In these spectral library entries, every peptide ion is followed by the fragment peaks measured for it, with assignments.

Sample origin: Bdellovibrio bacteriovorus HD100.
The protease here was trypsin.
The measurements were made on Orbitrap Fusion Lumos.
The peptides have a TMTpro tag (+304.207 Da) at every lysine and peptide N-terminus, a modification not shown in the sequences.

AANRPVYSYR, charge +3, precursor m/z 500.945
  175.119:0.27 "y1"
  206.092:0.03
  212.103:0.03
  215.116:0.02
  223.108:0.04 "int. YS-CO"
  226.814:0.09
  226.830:0.08
  230.170:0.02
  251.102:0.04 "int. YS"
  254.125:0.03
  283.139:0.02
  308.135:0.03
  321.155:0.08 "y2-NH3"
  325.162:0.03
  338.182:0.03 "y2"
  345.222:0.11
  348.256:0.02 "a1"
  359.220:0.23 "b4++"
  360.191:0.04 "int. PVY"
  376.252:0.18 "b1"
  392.703:0.05 "y6++"
  425.215:0.09 "y3"
  443.283:0.04
  447.288:0.13 "b2"
  457.280:0.05 "b6++"
  462.240:0.05 "y7-NH3++"
  470.756:0.03 "y7++"
  481.264:0.10
  490.941:0.03
  494.942:0.05 "precursor-H2O+++"
  524.814:0.05
  561.331:0.08 "b3"
  568.331:0.12
  573.322:0.07 "b8-H2O++"
  578.357:0.09
  582.328:0.15 "b8++"
  588.277:0.24 "y4"
  661.836:0.15
  664.844:0.17
  670.347:0.64
  670.847:0.95
  672.352:1.00
  687.349:0.16 "y5"
  700.405:0.10 "b4-NH3"
  745.451:0.02
  753.418:0.01
  758.441:0.02
  766.389:0.03 "y6-H2O"
  767.372:0.03 "y6-NH3"
  784.398:0.86 "y6"
  891.490:0.01
  893.499:0.02
  915.484:0.01
  923.471:0.08 "y7-NH3"
  994.504:0.02
  1006.524:0.02
  1008.539:0.02
  1037.514:0.12 "y8-NH3"
  1048.496:0.02
  1065.551:0.02
  1083.569:0.02
  1091.523:0.02
  1108.552:0.20 "y9-NH3"
  1137.582:0.04
  1138.583:0.04
  1141.599:0.04
  1143.603:0.04
  1144.591:0.03
  1179.588:0.10
  1187.597:0.02
Certainty: almost certain, 99%

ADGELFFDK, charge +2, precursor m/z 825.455
  226.822:0.78
  230.170:0.30
  232.177:0.08
  233.180:0.21
  234.646:0.04
  243.403:0.04
  305.214:0.36 "intact tag"
  348.256:0.13 "a1"
  376.251:0.33 "b1"
  388.287:0.19
  450.315:0.06
  451.319:1.00 "y1"
  491.277:0.82 "b2"
  548.299:0.11 "b3"
  556.276:0.04
  566.345:0.30 "y2"
  649.347:0.16 "a4"
  677.342:0.67 "b4"
  713.415:0.57 "y3"
  745.418:0.06
  762.429:0.13 "a5"
  790.426:0.60 "b5"
  816.448:0.21 "precursor-H2O++"
  860.481:0.43 "y4"
  860.574:0.06
  909.498:0.14 "a6"
  937.492:0.66 "b6"
  973.568:0.22 "y5"
  999.487:0.08
  1002.500:0.06
  1038.449:0.08
  1084.567:0.22 "b7"
  1114.523:0.06
  1155.934:0.05
  1159.630:0.47 "y7"
  1199.590:0.76 "b8"
  1216.613:0.09
  1217.599:0.11
  1274.649:0.23 "y8"
  1345.695:0.17
  1420.739:0.13
  1471.759:0.21
  1474.760:0.11
  1488.769:0.77
  1489.765:0.92
  1492.776:0.87
  1494.785:0.66
  1518.750:0.06
Certainty: almost certain, 99%

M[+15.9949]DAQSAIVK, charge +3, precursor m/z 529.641
  136.075:0.47
  200.139:0.10
  226.822:0.72
  230.170:0.09
  235.969:0.04
  243.109:0.04
  270.429:0.04
  274.691:0.12
  284.142:0.18
  291.170:0.04
  296.193:0.08
  305.213:0.19 "intact tag"
  306.718:0.04
  319.660:0.22
  323.225:0.11
  335.133:0.04
  348.195:0.04
  373.186:0.04
  374.174:0.06
  383.691:0.07
  388.289:0.16
  418.200:0.26
  427.205:0.13
  433.274:0.13
  434.258:0.09
  450.319:0.12
  451.320:1.00 "y1"
  452.250:0.08 "b1"
  461.305:0.08
  473.236:0.10
  502.292:0.08
  503.277:0.07 "b2-CH4SO"
  520.304:0.21
  547.339:0.12
  548.377:0.23
  550.387:0.65 "y2"
  562.262:0.10
  564.361:0.08
  565.362:0.53
  567.277:0.38 "b2"
  615.287:0.05
  616.271:0.14
  619.375:0.12
  630.318:0.09
  633.299:0.12
  638.311:0.36 "b3"
  640.822:0.17
  663.472:0.17 "y3"
  709.351:0.08
  717.357:0.06
  728.426:0.15
  729.332:0.10
  734.400:0.25
  734.511:0.04 "y4"
  745.452:0.08
  747.340:0.05
  751.415:0.06
  766.372:0.05 "b4"
  821.541:0.06 "y5"
  834.464:0.08
  835.400:0.05 "b5-H2O"
  842.424:0.05
  843.404:0.06
  853.399:0.06 "b5"
  860.442:0.05 "b6-CH4SO"
  862.458:0.37
  924.442:0.12 "b6"
  1303.160:0.04
  1585.816:0.06
Certainty: almost certain, 99%

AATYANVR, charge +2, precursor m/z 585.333
  175.119:0.15 "y1"
  214.118:0.01
  226.822:0.13
  230.170:0.03
  232.176:0.01
  240.133:0.01
  257.161:0.03 "y2-NH3"
  265.118:0.01
  274.187:0.04 "y2"
  305.214:0.02 "intact tag"
  347.198:0.03
  348.256:0.02 "a1"
  349.150:0.02 "int. YAN"
  354.176:0.02
  356.203:0.02
  371.203:0.07 "y3-NH3"
  376.252:0.09 "b1"
  388.230:0.02 "y3"
  391.721:0.03
  407.195:0.02 "int. ATYA"
  425.212:0.01
  442.240:0.02 "y4-NH3"
  447.288:0.07 "b2"
  459.266:0.03 "y4"
  521.234:0.02
  530.325:0.05 "b3-H2O"
  548.336:0.17 "b3"
  563.320:0.03
  576.326:0.03 "precursor-H2O++"
  576.820:0.01 "precursor-NH3++"
  622.332:0.04 "y5"
  667.372:0.01
  683.404:0.01 "a4"
  693.388:0.02 "b4-H2O"
  711.398:0.18 "b4"
  723.378:0.05 "y6"
  745.350:0.01
  754.439:0.01 "a5"
  782.436:0.12 "b5"
  794.414:0.10 "y7"
  799.463:0.01
  818.377:0.01
  821.394:0.01
  823.406:0.01
  835.406:0.02
  838.417:0.01
  851.443:0.02
  865.451:0.05
  868.483:0.02 "a6"
  896.479:0.14 "b6"
  937.480:0.05
  940.496:0.09
  965.501:0.03
  968.509:0.03
  991.497:0.10
  994.512:0.04
  995.509:0.10
  997.515:0.08
  1007.526:0.06
  1008.522:0.71
  1009.522:0.99
  1012.532:1.00
  1014.539:0.74
  1038.520:0.07
  1040.524:0.07
Certainty: almost certain, 99%

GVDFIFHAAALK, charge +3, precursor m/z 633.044
  110.071:0.22 "immonium H"
  120.081:0.13 "immonium F"
  202.833:0.06
  226.808:0.07
  226.821:1.00
  227.232:0.05
  243.347:0.07
  247.445:0.06
  257.140:0.06
  279.742:0.06
  324.487:0.05
  351.728:0.06
  370.160:0.12
  388.171:0.15
  405.659:0.06
  411.912:0.06
  430.884:0.05
  439.975:0.06
  451.318:0.34 "y1"
  457.788:0.06 "y6++"
  459.208:0.16
  502.385:0.06
  546.808:0.06
  548.372:0.11
  560.809:0.10 "b7++"
  564.403:0.08 "y2"
  576.331:0.09 "b3"
  580.361:0.17
  596.328:0.09 "b8++"
  635.441:0.08 "y3"
  671.897:0.06
  693.443:0.10
  706.475:0.10 "y4"
  723.397:0.38 "b4"
  745.256:0.10
  777.515:0.16 "y5"
  823.841:0.06
  836.485:0.20 "b5"
  983.552:0.21 "b6"
  1155.722:0.10
  1878.890:0.06
Certainty: almost certain, 99%